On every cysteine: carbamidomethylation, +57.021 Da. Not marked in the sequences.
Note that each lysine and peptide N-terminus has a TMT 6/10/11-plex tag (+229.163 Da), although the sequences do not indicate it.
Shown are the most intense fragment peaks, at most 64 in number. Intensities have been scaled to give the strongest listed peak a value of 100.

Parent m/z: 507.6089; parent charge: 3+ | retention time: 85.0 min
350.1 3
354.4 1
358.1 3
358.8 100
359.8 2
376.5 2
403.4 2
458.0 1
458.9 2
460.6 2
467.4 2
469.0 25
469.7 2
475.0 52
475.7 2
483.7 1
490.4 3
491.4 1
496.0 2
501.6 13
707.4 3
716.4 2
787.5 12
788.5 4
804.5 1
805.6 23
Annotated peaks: y2 +NK 490.4, y4 +PE 716.4, y4 2+ 358.8, b5 805.6, b5-H3PO4 707.4, b5-H2O 787.5, p-H3PO4 3+ 475.0, p-H2O 3+ 501.6, y2 isotope 491.4, b5-H2O isotope 788.5
Ranked matches: {"LPS[Phospho]PTPENK": "98%"}
PTMs: phosphorylation on S3; Calculated mass: 1519.8053 Da; Matched intensity: 80%; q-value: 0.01; Protein's organism: Mus musculus; Residues whose order the peaks leave open: L1-T5, P6-E7, N8-K9

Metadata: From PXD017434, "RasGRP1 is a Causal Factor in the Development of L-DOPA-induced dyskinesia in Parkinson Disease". The sample material stems from Mus musculus. Recorded for this sample: material: striatum; treatment: L-DOPA; extract: phosphopeptide enrichment (Fe-NTA). Enzyme used for proteolysis: trypsin. Instrument = Orbitrap Fusion; fragmentation = CID. MS2 resolution: low (0.5 m/z tolerance).